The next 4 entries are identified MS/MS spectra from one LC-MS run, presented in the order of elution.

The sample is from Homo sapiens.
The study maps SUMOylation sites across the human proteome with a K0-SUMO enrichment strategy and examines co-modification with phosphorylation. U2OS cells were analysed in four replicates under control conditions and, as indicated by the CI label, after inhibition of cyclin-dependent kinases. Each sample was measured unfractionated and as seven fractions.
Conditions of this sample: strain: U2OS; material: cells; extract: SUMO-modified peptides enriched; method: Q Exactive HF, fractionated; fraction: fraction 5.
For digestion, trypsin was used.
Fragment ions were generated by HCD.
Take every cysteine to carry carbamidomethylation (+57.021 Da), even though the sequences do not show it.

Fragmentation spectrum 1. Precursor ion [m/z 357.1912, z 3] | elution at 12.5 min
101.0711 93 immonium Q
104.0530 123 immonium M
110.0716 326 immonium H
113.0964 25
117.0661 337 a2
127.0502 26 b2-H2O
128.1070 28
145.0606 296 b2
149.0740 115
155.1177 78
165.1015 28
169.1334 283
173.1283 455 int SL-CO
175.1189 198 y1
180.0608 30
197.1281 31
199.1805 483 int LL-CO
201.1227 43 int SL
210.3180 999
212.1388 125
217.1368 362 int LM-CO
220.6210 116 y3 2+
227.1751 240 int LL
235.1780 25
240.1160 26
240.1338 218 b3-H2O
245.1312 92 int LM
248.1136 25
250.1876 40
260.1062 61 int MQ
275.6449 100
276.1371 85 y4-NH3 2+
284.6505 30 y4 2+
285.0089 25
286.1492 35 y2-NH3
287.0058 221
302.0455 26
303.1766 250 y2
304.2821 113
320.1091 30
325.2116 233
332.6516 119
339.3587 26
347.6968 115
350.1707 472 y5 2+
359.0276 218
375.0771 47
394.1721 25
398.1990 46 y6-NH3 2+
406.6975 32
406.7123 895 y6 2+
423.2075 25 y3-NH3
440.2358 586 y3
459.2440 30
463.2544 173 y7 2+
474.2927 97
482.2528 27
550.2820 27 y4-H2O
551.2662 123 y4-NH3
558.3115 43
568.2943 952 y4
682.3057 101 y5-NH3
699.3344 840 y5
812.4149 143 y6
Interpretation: GSLLMQHQR
Reliability: 99%
Modifications: none
Formula: C44H76N16O13S
Mass error: +1.8 ppm
Explained intensity: 71%
Bonds covered: 7 of 8
From protein: Zinc finger protein 420 (ZNF420, Q8TAQ5)
Position in protein: 347-355

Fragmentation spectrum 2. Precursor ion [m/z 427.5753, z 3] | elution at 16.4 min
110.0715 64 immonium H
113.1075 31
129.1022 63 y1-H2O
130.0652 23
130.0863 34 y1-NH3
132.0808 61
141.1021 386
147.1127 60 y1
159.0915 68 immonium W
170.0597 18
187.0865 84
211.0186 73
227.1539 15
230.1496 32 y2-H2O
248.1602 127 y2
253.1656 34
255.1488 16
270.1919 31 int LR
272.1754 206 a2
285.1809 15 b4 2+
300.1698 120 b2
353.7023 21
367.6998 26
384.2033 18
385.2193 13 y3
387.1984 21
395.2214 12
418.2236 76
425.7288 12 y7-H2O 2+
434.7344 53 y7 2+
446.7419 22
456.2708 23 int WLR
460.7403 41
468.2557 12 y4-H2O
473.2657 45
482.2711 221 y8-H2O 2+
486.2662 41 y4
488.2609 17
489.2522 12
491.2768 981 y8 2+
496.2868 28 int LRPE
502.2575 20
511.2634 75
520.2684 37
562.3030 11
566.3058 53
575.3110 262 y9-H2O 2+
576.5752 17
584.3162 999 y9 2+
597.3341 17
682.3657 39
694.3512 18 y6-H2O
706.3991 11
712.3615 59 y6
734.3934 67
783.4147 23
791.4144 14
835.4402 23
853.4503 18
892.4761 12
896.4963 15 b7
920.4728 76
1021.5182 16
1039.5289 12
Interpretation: LWLRPETHTK
Reliability: 99%
Modifications: none
Formula: C59H93N17O15
Mass error: +0.3 ppm
Explained intensity: 69%
Bonds covered: 8 of 9
From protein: Zinc finger protein 24 (ZNF24, P17028)
Position in protein: 79-88

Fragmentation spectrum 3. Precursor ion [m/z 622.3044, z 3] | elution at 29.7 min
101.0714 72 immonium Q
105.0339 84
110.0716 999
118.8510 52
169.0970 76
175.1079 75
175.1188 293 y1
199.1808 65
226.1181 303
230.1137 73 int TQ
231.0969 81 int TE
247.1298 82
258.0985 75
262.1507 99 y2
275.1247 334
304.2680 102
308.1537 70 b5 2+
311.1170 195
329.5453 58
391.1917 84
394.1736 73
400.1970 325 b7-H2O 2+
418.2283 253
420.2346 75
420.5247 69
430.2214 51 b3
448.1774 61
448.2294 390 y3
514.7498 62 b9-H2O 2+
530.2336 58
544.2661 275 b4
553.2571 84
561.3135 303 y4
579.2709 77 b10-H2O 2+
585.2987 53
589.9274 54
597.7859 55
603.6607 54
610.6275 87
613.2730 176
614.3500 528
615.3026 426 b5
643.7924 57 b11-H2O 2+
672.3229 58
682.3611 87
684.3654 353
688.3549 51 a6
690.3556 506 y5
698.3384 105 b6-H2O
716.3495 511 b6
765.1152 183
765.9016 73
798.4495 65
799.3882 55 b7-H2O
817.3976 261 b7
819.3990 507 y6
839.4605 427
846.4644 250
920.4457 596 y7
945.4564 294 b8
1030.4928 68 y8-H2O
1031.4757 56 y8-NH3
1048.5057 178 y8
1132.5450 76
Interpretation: RLCNATTQTEELWSR
Reliability: 99%
Modifications: only the fixed ones
Formula: C77H125N25O27S
Mass error: +0.9 ppm
Explained intensity: 50%
Bonds covered: 12 of 14
From protein: THAP domain-containing protein 10 (THAP10, Q9P2Z0)
Position in protein: 204-218

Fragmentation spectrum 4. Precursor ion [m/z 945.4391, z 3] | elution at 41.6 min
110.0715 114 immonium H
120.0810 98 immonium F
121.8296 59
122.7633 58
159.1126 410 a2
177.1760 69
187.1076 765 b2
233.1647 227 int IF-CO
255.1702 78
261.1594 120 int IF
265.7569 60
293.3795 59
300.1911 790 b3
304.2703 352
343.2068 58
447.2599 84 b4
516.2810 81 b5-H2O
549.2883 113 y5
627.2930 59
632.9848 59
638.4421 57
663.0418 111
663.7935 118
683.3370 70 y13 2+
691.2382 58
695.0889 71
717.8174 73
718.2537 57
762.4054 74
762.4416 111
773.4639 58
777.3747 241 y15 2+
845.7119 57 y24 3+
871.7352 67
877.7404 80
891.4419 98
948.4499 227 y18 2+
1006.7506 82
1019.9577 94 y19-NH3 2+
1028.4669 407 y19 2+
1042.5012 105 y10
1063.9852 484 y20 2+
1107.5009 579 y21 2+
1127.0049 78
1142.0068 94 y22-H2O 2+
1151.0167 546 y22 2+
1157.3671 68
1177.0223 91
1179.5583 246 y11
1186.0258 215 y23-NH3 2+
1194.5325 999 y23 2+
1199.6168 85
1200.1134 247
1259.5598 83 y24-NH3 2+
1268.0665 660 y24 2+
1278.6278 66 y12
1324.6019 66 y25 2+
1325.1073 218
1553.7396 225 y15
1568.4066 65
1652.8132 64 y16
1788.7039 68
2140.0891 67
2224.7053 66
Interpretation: SVIFSSSACDQVSTSVHSYSGVSSLDK
Reliability: 99%
Modifications: only the fixed ones
Formula: C119H188N32O46S
Mass error: -4.3 ppm
Explained intensity: 73%
Bonds covered: 15 of 26
From protein: Transcription regulator protein BACH2 (BACH2, Q9BYV9)
Position in protein: 430-456